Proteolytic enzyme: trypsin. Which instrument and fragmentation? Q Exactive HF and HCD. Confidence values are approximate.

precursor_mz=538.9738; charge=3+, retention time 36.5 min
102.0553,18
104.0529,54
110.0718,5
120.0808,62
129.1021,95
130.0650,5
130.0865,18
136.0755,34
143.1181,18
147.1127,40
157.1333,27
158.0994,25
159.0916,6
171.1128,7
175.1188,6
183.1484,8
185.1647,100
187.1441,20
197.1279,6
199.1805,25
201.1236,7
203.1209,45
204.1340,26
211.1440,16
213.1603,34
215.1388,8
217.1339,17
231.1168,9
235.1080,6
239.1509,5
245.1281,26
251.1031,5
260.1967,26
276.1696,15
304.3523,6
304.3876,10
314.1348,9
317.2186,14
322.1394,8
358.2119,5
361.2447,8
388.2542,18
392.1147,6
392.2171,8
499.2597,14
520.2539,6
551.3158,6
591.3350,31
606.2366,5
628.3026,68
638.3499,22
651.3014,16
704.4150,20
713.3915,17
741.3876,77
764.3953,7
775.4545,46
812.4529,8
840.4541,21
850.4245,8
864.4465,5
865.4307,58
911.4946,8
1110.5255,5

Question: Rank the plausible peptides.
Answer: VRQDELVAITETIK 0.99

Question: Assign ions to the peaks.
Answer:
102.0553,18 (imm. E)
104.0529,54 (?)
110.0718,5 (?)
120.0808,62 (b2-NH3++)
129.1021,95 (y1-H2O)
130.0650,5 (?)
130.0865,18 (y1-NH3)
136.0755,34 (?)
143.1181,18 (?)
147.1127,40 (y1)
157.1333,27 (?)
158.0994,25 (?)
159.0916,6 (?)
171.1128,7 (?)
175.1188,6 (?)
183.1484,8 (?)
185.1647,100 (?)
187.1441,20 (?)
197.1279,6 (?)
199.1805,25 (?)
201.1236,7 (?)
203.1209,45 (?)
204.1340,26 (?)
211.1440,16 (?)
213.1603,34 (?)
215.1388,8 (?)
217.1339,17 (?)
231.1168,9 (?)
235.1080,6 (?)
239.1509,5 (b2-NH3)
245.1281,26 (?)
251.1031,5 (?)
260.1967,26 (y2)
276.1696,15 (?)
304.3523,6 (?)
304.3876,10 (?)
314.1348,9 (?)
317.2186,14 (?)
322.1394,8 (?)
358.2119,5 (?)
361.2447,8 (y3)
388.2542,18 (?)
392.1147,6 (?)
392.2171,8 (?)
499.2597,14 (b4)
520.2539,6 (?)
551.3158,6 (?)
591.3350,31 (y5)
606.2366,5 (?)
628.3026,68 (b5)
638.3499,22 (?)
651.3014,16 (?)
704.4150,20 (y6)
713.3915,17 (a6)
741.3876,77 (b6)
764.3953,7 (?)
775.4545,46 (y7)
812.4529,8 (?)
840.4541,21 (b7)
850.4245,8 (?)
864.4465,5 (?)
865.4307,58 (?)
911.4946,8 (b8)
1110.5255,5 (?)